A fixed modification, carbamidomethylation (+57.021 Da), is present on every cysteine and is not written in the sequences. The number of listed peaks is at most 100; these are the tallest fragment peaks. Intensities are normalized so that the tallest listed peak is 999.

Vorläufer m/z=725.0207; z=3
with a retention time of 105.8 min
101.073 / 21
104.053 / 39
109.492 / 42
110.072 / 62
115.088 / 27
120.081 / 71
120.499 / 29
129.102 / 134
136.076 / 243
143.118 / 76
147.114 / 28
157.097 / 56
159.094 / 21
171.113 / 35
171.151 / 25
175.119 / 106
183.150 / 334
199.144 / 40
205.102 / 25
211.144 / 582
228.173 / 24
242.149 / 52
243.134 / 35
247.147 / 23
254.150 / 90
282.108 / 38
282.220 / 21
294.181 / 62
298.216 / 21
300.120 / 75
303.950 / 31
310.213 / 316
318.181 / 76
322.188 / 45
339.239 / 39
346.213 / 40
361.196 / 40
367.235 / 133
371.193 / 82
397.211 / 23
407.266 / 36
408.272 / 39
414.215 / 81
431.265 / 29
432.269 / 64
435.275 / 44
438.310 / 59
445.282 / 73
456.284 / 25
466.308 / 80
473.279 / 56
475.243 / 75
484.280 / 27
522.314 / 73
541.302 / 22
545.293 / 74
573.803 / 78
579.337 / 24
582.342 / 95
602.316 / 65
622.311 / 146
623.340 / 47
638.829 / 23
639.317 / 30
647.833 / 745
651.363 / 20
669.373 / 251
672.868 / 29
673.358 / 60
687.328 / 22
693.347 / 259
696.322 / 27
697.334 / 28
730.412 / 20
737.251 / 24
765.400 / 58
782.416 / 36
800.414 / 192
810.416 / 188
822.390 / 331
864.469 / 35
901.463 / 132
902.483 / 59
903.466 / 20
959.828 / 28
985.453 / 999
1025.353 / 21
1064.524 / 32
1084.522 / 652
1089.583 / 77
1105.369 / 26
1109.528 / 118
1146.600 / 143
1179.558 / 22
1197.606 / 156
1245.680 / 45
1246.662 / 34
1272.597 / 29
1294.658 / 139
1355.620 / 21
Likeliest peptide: YLHPEGLPSDYTMSFLFR (prob. 99%)
Modifications: none; Monoisotopic mass: 2172.0350 Da; Precursor error: +2.4 ppm; Matched intensity: 21%; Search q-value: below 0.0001; Species: Mus musculus; Order not shown by the fragments: Y1-H3, P4-G6, P8-S9
Marked peaks: {"175.119": "y1", "322.188": "y2", "435.275": "y3", "582.342": "y4", "669.373": "y5", "800.414": "y6", "901.463": "y7", "1064.524": "y8", "1179.558": "y9", "414.215": "b3", "697.334": "b6", "810.416": "b7", "1109.528": "b10", "1272.597": "b11", "687.328": "b12++", "651.363": "y5-H2O", "1355.620": "b12-H2O", "782.416": "a7", "282.108": "PSD-H2O internal", "300.120": "PSD internal", "397.211": "PEGL internal", "104.053": "immonium M", "110.072": "immonium H", "120.081": "immonium F", "136.076": "immonium Y"}
Another precursor seems to contribute: GVPLVYEAFNWR (2+), giving b2 157.097, b3 254.150, y2 361.196, b4 367.235, y3 475.243, y4 622.311, y5 693.347, y6 822.390, y7 985.453, y8 1084.522, y9 1197.606, y10 1294.658

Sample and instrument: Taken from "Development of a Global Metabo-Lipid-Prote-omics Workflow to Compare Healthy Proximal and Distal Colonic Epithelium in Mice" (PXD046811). Source organism: Mus musculus. Conditions of this sample: genotype: wild type; health: healthy. For digestion, trypsin was used. How were the spectra acquired? On Q Exactive HF-X, using HCD.